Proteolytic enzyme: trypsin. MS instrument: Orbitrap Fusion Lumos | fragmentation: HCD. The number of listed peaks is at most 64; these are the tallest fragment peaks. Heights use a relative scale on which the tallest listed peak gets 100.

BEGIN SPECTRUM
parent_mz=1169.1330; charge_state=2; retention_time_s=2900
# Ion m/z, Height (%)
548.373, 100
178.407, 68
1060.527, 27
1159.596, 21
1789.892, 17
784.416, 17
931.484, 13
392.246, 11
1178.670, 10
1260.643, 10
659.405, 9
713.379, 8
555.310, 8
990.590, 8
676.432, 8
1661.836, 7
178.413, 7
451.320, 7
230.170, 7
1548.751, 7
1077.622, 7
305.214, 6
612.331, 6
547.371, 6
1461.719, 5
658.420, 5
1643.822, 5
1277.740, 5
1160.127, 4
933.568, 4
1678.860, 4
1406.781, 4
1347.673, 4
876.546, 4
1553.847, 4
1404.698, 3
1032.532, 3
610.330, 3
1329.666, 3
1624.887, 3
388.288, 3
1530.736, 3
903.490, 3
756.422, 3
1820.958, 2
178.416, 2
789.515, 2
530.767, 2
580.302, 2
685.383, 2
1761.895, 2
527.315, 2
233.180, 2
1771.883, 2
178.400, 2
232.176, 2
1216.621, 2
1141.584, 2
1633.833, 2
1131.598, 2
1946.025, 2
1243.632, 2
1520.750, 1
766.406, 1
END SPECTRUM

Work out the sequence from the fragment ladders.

Precursor (2+) at m/z 1169.1330: neutral mass 2336.251 Da.

y ladder (C-terminus first), start = water + proton (19.018):
y1 451.320: +432.302 = K(+304.21)
y2 548.373: +97.053 = P
y3 676.432: +128.059 = Q
y4 789.515: +113.083 = L/I
y5 876.546: +87.031 = S
y6 933.568: +57.022 = G
y7 990.590: +57.022 = G
y8 1077.622: +87.032 = S
y9 1178.670: +101.048 = T
y10 1277.740: +99.070 = V
y11 1406.781: +129.041 = E
y12 1553.847: +147.066 = F
y13 1624.887: +71.040 = A
y(n) 1946.025: +321.138 = a gap of unknown composition
The gap from the last y ion to the whole peptide (MH+) is 391.23, which corresponds to S with the terminal +304.21

b series | from N-terminus | start H+ (1.007):
b1 392.246: +391.239 = S with the terminal +304.21
b2 555.310: +163.064 = Y
b3 612.331: +57.021 = G
b4 713.379: +101.048 = T
b5 784.416: +71.037 = A
b6 931.484: +147.068 = F
b7 1060.527: +129.043 = E
b8 1159.596: +99.069 = V
b9 1260.643: +101.047 = T
b10 1347.673: +87.030 = S
b11 1404.698: +57.025 = G
b12 1461.719: +57.021 = G
b13 1548.751: +87.032 = S
b14 1661.836: +113.085 = L/I
b15 1789.892: +128.056 = Q
Last b ion to whole peptide (MH+, less water): 529.36 = a gap that fits K(+304.21) + P (order open)

The matched peptide is [+304.2071]-SYGTAFEVTSGGSLQPK[+304.2071], calculated mass 2336.251 Da. The ladders do not distinguish L from I.

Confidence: 0.99
Peaks accounted for:
305.214 tag ion
392.246 b1+
451.320 y1+
527.315 a2+
548.373 y2+
555.310 b2+
612.331 b3+
658.420 y3-H2O+
659.405 y3-NH3+
676.432 y3+
685.383 a4+
713.379 b4+
756.422 a5+
766.406 b5-H2O+
784.416 b5+
789.515 y4+
876.546 y5+
903.490 a6+
931.484 b6+
933.568 y6+
990.590 y7+
1032.532 a7+
1060.527 b7+
1077.622 y8+
1131.598 a8+
1141.584 b8-H2O+
1159.596 b8+
1160.127 prec-H2O++
1178.670 y9+
1260.643 b9+
1277.740 y10+
1329.666 b10-H2O+
1347.673 b10+
1404.698 b11+
1406.781 y11+
1461.719 b12+
1520.750 a13+
1530.736 b13-H2O+
1548.751 b13+
1553.847 y12+
1624.887 y13+
1633.833 a14+
1643.822 b14-H2O+
1661.836 b14+
1761.895 a15+
1771.883 b15-H2O+
1789.892 b15+
1946.025 y16+